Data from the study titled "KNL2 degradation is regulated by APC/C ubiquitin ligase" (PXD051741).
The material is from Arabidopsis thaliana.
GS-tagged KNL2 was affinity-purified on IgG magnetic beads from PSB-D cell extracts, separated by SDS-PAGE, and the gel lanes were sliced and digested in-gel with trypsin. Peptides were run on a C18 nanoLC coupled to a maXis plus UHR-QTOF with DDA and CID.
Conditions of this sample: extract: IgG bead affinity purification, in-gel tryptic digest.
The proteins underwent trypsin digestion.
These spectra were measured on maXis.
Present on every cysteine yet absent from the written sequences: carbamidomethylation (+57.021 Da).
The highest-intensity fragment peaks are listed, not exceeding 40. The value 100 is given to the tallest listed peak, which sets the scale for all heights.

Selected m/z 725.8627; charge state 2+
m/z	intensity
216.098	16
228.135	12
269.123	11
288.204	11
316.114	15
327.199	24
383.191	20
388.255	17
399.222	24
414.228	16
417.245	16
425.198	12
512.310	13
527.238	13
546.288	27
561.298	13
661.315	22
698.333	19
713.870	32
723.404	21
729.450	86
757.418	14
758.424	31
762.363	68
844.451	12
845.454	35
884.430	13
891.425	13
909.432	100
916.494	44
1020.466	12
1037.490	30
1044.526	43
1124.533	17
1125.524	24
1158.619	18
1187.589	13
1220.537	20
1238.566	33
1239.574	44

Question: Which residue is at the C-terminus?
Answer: It is arginine (R).

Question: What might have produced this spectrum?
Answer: VLNSQFTDEELR, very strong, 99%

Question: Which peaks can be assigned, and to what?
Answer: [(216.098, "SQ internal"), (228.135, "LN internal"), (288.204, "y(2)"), (327.199, "b(3)"), (417.245, "y(3)"), (546.288, "y(4)"), (661.315, "y(5)"), (762.363, "y(6)"), (891.425, "y(7)-H2O"), (909.432, "y(7)"), (1020.466, "y(8)-NH3"), (1037.490, "y(8)"), (1124.533, "y(9)"), (1238.566, "y(10)"), (1239.574, "y(10) M+1")]

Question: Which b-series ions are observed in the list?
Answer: b3.

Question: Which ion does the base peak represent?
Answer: Peak at m/z 909.432, assigned y(7): the last 7 residues (FTDEELR), charge 1+.

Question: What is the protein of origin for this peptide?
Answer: O-fucosyltransferase 31 (OFUT31, Q7Y030), residues 339 to 350 (not unique: other genes encoding it, 5).